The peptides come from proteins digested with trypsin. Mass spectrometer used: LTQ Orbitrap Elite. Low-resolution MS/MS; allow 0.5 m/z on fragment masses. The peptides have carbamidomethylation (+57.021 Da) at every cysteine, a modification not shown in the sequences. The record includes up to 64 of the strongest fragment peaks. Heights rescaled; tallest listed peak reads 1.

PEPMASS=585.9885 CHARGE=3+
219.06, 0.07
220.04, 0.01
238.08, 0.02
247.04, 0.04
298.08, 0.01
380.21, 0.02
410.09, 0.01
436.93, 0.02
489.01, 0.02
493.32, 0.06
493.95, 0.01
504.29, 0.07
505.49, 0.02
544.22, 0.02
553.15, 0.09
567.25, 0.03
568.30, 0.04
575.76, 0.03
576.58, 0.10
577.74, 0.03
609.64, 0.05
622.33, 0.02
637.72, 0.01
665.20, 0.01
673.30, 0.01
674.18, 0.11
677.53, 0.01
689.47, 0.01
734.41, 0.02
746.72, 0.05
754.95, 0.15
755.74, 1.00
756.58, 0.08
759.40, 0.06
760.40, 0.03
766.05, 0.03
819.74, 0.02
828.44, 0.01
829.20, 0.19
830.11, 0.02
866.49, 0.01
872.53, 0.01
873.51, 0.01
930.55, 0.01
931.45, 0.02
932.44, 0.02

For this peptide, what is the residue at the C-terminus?
K, lysine.

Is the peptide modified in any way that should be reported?
Yes. Modification entry: a SILAC label on K10 and a SILAC label on K15.

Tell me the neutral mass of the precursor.
Computed: 1754.944 Da. Method: (m/z − 1.00728) × 3.

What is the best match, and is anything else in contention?
VFYELQHSDK(+4)PVGTK(+4) 99%

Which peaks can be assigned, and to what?
219.06 = a2; 247.04 = b2; 504.29 = y13+++; 553.15 = y10++ or y14+++; 609.64 = y11++; 674.18 = y12++; 755.74 = y13++; 829.20 = y14++